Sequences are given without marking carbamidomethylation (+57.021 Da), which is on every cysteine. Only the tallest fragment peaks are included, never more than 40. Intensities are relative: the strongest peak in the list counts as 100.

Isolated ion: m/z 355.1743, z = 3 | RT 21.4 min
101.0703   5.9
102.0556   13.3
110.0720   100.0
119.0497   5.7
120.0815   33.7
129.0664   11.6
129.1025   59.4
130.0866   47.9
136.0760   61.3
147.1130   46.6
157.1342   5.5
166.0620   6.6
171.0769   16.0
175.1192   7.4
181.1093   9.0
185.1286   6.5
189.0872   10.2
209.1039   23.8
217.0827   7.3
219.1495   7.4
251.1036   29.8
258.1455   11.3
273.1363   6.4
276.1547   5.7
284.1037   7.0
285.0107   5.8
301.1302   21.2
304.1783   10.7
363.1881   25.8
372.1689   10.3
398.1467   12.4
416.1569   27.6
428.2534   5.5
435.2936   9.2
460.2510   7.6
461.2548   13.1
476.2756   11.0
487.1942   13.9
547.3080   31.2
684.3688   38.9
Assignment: TDYHALSEK [very strong]
Modified residues: none; Backbone bonds with an ion: 7 of 8; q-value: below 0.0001; Protein match: Band 7 domain-containing protein (HMPREF9195_01423, A0AA87NLM6); Protein positions: 168-176; Neutral mass: 1062.501 Da
Annotation: y1 +K (147.11) | y2 +E (276.15) | y3 +S (363.19) | y4 +L (476.28) | y5 +A (547.31) | y6 +H (684.37) | b2 +TD (217.08) | y1-H2O (129.10) | y1-NH3 (130.09) | y2-H2O (258.15) | a2 (189.09) | internal AL-CO (157.13) | internal HA-CO (181.11) | internal AL (185.13) | internal HA (209.10) | internal YH-CO (273.14) | internal YH (301.13) | internal YHA (372.17) | internal DYH (416.16) | internal DYHA (487.19) | Imm-E (102.06) | Imm-H (110.07) | Imm-Y (136.08)

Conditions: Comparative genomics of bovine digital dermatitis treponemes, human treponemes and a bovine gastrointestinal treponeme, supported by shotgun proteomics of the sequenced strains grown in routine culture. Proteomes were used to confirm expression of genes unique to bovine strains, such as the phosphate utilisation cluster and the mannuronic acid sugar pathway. Sample conditions: material: cell pellet. Digestion: trypsin. Run on Q Exactive.